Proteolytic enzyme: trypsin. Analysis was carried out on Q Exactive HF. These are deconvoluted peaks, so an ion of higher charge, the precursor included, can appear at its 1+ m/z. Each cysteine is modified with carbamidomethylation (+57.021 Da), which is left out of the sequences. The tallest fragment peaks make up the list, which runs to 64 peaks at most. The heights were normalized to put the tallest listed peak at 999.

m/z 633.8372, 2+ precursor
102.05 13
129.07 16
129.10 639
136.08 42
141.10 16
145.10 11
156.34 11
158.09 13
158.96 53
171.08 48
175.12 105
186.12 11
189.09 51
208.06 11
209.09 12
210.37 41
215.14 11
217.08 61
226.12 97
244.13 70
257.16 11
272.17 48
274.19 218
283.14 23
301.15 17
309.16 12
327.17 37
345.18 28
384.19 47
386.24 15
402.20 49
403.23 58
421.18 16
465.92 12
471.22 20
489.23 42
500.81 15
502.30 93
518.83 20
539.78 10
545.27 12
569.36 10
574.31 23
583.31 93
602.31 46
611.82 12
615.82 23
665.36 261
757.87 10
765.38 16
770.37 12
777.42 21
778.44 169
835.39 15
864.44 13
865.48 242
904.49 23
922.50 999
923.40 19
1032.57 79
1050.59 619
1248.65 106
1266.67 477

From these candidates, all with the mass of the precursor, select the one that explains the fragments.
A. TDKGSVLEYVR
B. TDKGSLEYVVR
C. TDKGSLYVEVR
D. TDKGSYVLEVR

Choice C (TDKGSLYVEVR).

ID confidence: firm, 99%
Marked peaks:
m/z 102.05: imm. E
m/z 136.08: imm. Y
m/z 158.09: y1-17
m/z 175.12: y1
m/z 186.12: internal KG
m/z 189.09: a2
m/z 217.08: b2
m/z 244.13: internal DK
m/z 257.16: y2-17
m/z 274.19: y2
m/z 301.15: internal DKG
m/z 327.17: b3-18
m/z 345.18: b3
m/z 384.19: b4-18
m/z 386.24: internal KGSL
m/z 402.20: b4
m/z 403.23: y3
m/z 471.22: b5-18
m/z 489.23: b5
m/z 502.30: y4
m/z 574.31: y10-18^2
m/z 583.31: y10^2
m/z 602.31: b6
m/z 665.36: y5
m/z 765.38: b7
m/z 778.44: y6
m/z 864.44: b8
m/z 865.48: y7
m/z 904.49: y8-18
m/z 922.50: y8
m/z 1050.59: y9
m/z 1266.67: precursor